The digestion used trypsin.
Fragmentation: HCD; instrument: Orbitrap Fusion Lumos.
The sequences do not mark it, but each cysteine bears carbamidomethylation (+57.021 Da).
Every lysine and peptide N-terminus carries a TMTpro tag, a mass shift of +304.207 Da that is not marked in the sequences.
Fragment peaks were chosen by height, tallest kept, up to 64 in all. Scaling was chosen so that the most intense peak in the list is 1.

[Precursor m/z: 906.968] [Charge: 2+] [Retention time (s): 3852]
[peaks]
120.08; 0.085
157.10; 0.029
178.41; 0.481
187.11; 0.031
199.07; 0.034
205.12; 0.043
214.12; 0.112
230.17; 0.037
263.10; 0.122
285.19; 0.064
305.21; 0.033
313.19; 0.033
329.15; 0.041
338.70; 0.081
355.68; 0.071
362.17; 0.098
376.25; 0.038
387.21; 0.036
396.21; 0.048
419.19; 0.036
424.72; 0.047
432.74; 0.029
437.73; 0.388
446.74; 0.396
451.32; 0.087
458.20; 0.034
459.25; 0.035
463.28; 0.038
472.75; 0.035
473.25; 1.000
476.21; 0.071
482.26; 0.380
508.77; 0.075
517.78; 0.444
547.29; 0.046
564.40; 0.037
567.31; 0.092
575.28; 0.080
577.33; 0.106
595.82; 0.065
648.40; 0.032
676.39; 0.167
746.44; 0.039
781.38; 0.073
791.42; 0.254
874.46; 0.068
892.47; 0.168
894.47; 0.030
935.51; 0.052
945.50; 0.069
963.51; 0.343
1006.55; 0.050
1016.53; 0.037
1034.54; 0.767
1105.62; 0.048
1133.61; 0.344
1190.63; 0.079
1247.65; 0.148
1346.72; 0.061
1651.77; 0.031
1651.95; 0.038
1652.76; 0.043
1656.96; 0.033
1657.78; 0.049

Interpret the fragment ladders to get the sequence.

Precursor m/z 906.968 at 2+ works out to 1811.921 Da neutral mass.

The b ions, taken from the N-terminus, build up from a proton (1.007):
b2 463.28: +462.27 = a gap that could be A + S, or G + T, after taking off the terminal +304.21
b? 577.33: +114.05 = a mass that would fit N, or G + G
b? 676.39: +99.06 = V
b? 791.42: +115.03 = D
b? 892.47: +101.05 = T
b? 963.51: +71.04 = A
b? 1034.54: +71.03 = A
b? 1133.61: +99.07 = V
b? 1190.63: +57.02 = G
b? 1247.65: +57.02 = G
b? 1346.72: +99.07 = V
From the last b ion to the whole peptide (MH+, less water): 448.20 = a gap (residues unknown)

So far the sequence reads <462.27><114.05>VDTAAVGGV<448.20>, with masses in place of the unread parts.

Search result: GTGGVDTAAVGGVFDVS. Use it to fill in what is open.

The gap of 462.27 is [TMTpro]-GT, calculated 462.276.
The gap of 114.05 is GG, calculated 114.043.
The gap of 448.20 is FDVS, calculated 448.196.
Peptide mass: 1811.923 Da (calculated).

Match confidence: confident
Fragment assignments: 205.12 y2; 463.28 b2; 577.33 b4; 676.39 b5; 791.42 b6; 892.47 b7; 963.51 b8; 1034.54 b9; 1133.61 b10; 1190.63 b11; 1247.65 b12; 1346.72 b13; 187.11 y2-H2O; 874.46 b7-H2O; 945.50 b8-H2O; 1016.53 b9-H2O; 648.40 a5; 935.51 a8; 1006.55 a9; 1105.62 a10; 214.12 int. GGV; 313.19 int. VGGV; 329.15 int. GGVD; 362.17 int. VFD; 419.19 int. GVFD; 120.08 Imm-F; 305.21 tag ion